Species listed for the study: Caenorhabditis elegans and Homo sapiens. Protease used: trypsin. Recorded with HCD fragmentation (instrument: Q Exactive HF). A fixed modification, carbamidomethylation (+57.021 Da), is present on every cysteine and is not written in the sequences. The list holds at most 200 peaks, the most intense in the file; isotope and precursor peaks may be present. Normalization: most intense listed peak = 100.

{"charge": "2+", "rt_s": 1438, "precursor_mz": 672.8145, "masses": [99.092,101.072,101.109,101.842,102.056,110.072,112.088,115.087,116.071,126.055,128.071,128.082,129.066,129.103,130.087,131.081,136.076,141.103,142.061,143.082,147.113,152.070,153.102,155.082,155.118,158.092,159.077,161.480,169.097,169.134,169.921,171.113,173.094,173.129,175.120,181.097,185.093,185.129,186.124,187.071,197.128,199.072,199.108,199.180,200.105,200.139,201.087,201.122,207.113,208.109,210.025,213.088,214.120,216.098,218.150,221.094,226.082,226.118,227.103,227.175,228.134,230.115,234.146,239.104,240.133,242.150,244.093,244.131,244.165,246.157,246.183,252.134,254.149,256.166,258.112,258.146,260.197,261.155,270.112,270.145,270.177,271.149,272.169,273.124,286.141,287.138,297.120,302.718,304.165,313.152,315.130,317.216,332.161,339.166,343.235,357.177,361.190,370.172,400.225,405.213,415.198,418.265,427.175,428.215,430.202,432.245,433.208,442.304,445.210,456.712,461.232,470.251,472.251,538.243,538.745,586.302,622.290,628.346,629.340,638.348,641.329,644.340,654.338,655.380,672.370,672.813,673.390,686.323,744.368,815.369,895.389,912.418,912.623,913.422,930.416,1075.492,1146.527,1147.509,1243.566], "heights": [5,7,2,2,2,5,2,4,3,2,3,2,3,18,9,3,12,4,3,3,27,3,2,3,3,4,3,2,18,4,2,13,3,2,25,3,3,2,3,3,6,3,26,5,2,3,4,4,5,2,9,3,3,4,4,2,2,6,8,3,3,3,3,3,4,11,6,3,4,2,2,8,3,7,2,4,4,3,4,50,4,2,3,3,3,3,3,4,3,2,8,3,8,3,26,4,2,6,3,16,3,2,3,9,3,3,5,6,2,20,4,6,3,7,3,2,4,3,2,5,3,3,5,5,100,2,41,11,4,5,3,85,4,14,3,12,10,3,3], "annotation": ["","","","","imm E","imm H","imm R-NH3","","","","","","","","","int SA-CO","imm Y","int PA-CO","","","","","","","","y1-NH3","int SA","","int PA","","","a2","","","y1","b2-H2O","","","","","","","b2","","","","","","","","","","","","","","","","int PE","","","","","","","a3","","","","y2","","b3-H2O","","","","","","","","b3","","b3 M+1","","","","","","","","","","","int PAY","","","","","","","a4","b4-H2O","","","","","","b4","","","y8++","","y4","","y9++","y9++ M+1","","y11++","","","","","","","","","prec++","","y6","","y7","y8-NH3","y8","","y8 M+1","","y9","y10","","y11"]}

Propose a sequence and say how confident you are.
1) TPAYPESEHSAR | 0.99

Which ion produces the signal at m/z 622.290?
That's y11++ at m/z 622.290, in other words the last 11 residues (PAYPESEHSAR), charge 2+.

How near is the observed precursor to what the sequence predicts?
Calc. m/z 672.8126, error +2.9 ppm.